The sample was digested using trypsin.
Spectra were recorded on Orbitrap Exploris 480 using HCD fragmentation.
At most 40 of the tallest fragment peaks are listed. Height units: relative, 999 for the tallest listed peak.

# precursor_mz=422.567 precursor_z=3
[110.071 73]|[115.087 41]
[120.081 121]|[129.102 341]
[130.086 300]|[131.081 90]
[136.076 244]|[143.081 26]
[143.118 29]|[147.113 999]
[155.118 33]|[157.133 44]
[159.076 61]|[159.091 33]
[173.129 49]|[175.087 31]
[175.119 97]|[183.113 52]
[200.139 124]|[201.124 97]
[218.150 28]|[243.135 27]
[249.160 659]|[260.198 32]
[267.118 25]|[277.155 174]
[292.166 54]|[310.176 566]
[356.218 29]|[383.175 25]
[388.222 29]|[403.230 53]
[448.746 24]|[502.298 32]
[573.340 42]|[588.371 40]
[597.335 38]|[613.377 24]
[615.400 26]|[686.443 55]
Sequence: NLAADALHEAIK 0.60
Observed mass: 1264.679 Da
Fragment annotation: [(147.113, "y1"), (260.198, "y2"), (597.335, "y5"), (448.746, "y8^2+"), (129.102, "y1-H2O"), (130.086, "y1-NH3"), (200.139, "a2"), (110.071, "imm H")]